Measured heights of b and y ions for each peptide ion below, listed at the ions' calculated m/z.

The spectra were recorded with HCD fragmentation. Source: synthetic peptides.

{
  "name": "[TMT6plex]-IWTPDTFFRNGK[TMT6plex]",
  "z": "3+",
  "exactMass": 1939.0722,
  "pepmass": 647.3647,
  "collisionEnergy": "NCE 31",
  "ms2": {"343.254": [200, "b(1)"],"376.276": [50, "y(1)"],"425.758": [10, "y(5)++"],"433.297": [60, "y(2)"],"499.293": [10, "y(6)++"],"529.334": [70, "b(2)"],"547.340": [120, "y(3)"],"549.817": [1000, "y(7)++"],"607.330": [20, "y(8)++"],"630.381": [140, "b(3)"],"655.856": [120, "y(9)++"],"697.377": [60, "b(9)++"],"706.380": [110, "y(10)++"],"754.398": [30, "b(10)++"],"799.420": [380, "y(11)++"],"842.461": [430, "b(5)"],"943.509": [60, "b(6)"],"1090.577": [60, "b(7)"],"1310.705": [20, "y(9)"]}
}

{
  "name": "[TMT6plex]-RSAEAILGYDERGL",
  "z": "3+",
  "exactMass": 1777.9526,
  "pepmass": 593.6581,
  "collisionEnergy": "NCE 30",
  "ms2": {"132.102": [20, "y(1)"],"189.123": [50, "y(2)"],"193.639": [10, "b(1)++"],"237.155": [40, "b(2)++"],"272.674": [20, "b(3)++"],"337.195": [280, "b(4)++"],"345.224": [90, "y(3)"],"372.714": [340, "b(5)++"],"376.682": [30, "y(6)++"],"405.193": [10, "y(7)++"],"429.256": [740, "b(6)++"],"461.735": [80, "y(8)++"],"474.267": [930, "y(4)"],"485.798": [780, "b(7)++"],"514.309": [270, "b(8)++"],"589.294": [140, "y(5)"],"595.840": [100, "b(9)++"],"653.354": [1000, "b(10)++"],"673.383": [30, "b(4)"],"717.875": [60, "b(11)++"],"744.420": [100, "b(5)"],"752.357": [110, "y(6)"],"809.379": [510, "y(7)"],"857.504": [130, "b(6)"],"922.463": [220, "y(8)"],"970.588": [20, "b(7)"],"1027.610": [20, "b(8)"],"1035.547": [20, "y(9)"],"1106.584": [30, "y(10)"]}
}

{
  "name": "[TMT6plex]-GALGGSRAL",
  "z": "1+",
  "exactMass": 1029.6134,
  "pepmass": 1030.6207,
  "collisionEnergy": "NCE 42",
  "ms2": {"287.192": [490, "b(1)"],"358.229": [1000, "b(2)"],"359.240": [40, "y(3)"],"446.272": [40, "y(4)"],"471.313": [430, "b(3)"],"528.334": [290, "b(4)"],"560.315": [60, "y(6)"],"585.356": [230, "b(5)"],"672.388": [110, "b(6)"],"673.399": [30, "y(7)"],"828.489": [70, "b(7)"],"899.526": [30, "b(8)"]}
}

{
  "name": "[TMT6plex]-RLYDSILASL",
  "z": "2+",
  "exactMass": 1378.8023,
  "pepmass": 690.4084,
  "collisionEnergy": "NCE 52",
  "ms2": {"132.102": [383, "y(1)"],"219.134": [341, "y(2)"],"386.271": [319, "b(1)"],"432.742": [362, "b(5)++"],"489.285": [64, "b(6)++"],"499.355": [64, "b(2)"],"662.419": [128, "b(3)"],"777.446": [1000, "b(4)"],"864.478": [298, "b(5)"],"977.562": [43, "b(6)"]}
}

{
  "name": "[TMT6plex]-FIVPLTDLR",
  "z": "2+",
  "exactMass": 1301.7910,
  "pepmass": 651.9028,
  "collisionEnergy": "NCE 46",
  "ms2": {"175.119": [470, "y(1)"],"288.203": [1000, "y(2)"],"377.239": [620, "b(1)"],"490.323": [580, "b(2)"],"589.391": [410, "b(3)"],"714.414": [120, "y(6)"],"799.528": [40, "b(5)"],"813.483": [60, "y(7)"],"926.567": [50, "y(8)"],"1015.603": [20, "b(7)"]}
}

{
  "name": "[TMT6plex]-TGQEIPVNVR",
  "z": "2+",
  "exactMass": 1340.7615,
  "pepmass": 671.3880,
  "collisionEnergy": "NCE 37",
  "ms2": {"175.119": [460, "y(1)"],"274.187": [70, "y(2)"],"331.218": [200, "b(1)"],"388.239": [140, "b(2)"],"487.299": [20, "y(4)"],"516.298": [190, "b(3)"],"584.352": [410, "y(5)"],"645.341": [1000, "b(4)"],"697.436": [350, "y(6)"],"758.425": [850, "b(5)"],"826.478": [110, "y(7)"],"855.477": [60, "b(6)"],"954.546": [200, "b(7)"],"1011.558": [330, "y(9)"],"1068.589": [180, "b(8)"]}
}

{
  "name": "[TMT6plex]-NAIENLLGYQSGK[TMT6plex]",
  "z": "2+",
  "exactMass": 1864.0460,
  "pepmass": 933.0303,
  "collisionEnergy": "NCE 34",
  "ms2": {"344.213": [600, "b(1)"],"376.276": [280, "y(1)"],"415.250": [960, "b(2)"],"433.297": [420, "y(2)"],"520.329": [610, "y(3)"],"528.334": [740, "b(3)"],"648.388": [410, "y(4)"],"657.377": [560, "b(4)"],"771.420": [580, "b(5)"],"811.451": [260, "y(5)"],"868.473": [1000, "y(6)"],"884.504": [670, "b(6)"],"981.557": [480, "y(7)"],"997.588": [430, "b(7)"],"1054.609": [190, "b(8)"],"1094.641": [160, "y(8)"],"1208.684": [210, "y(9)"],"1217.673": [120, "b(9)"],"1337.726": [230, "y(10)"],"1345.731": [80, "b(10)"],"1432.763": [40, "b(11)"],"1450.810": [80, "y(11)"],"1489.785": [10, "b(12)"],"1521.847": [60, "y(12)"]}
}